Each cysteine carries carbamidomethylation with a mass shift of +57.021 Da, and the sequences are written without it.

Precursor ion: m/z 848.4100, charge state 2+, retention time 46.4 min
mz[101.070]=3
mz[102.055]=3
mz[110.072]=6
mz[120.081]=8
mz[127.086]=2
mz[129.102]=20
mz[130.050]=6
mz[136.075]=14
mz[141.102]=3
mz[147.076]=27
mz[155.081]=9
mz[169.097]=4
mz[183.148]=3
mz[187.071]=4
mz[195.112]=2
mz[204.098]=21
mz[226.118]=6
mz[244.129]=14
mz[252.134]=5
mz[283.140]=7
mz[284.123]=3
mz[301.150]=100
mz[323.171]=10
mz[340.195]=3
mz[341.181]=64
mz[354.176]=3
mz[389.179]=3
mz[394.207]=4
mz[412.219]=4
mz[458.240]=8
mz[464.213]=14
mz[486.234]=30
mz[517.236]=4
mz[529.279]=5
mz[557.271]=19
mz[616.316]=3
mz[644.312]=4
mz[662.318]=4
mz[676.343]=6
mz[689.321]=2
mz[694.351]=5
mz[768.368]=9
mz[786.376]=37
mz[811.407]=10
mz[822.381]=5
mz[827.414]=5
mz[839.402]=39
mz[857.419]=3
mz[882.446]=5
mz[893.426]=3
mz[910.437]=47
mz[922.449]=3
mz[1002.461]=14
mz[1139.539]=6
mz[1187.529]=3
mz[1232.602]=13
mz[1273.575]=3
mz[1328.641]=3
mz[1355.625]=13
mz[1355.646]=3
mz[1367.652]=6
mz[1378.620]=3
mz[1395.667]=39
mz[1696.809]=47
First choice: APPGAYPGQAPPGAYPGQ
Reliability: 99%
Modifications: none; Error: +0.1 ppm; Protein: Galectin-3 (Lgals3, P16110); Organism: Mus musculus; Observed mass: 1694.805 Da; Residues the ladder does not order: A1-P2, P3-G4, P7-Q9, P12-A14
Fragment matches:
* 301.150 = y_3
* 910.437 = b_10
* 1395.667 = b_15
* 839.402 = b_9
* 786.376 = y_8
* 486.234 = internal PPGAY
* 147.076 = y_1
* 204.098 = y_2
* 557.271 = b_6
* 464.213 = y_4
* 136.075 = imm(Y)
* 1232.602 = b_14
* 811.407 = a_9
* 323.171 = b_4
* 155.081 = internal PG
* 283.140 = y_3-H2O
* 130.050 = y_1-NH3
* 1139.539 = y_12
* 226.118 = internal PGA
* 529.279 = a_6
* 882.446 = a_10
* 252.134 = internal PPG
* 822.381 = b_9-NH3
* 394.207 = b_5
* 187.071 = y_2-NH3
* 169.097 = b_2
* 354.176 = internal PGQA
* 284.123 = y_3-NH3
* 101.070 = imm(Q)
* 141.102 = a_2
* 857.419 = y_9
* 389.179 = internal PGAY
* 689.321 = y_7
* 195.112 = internal PP
* 127.086 = internal PG-CO

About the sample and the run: Sample: Mus musculus. Undigested sample; no protease applied. Note that the instrument was Q Exactive.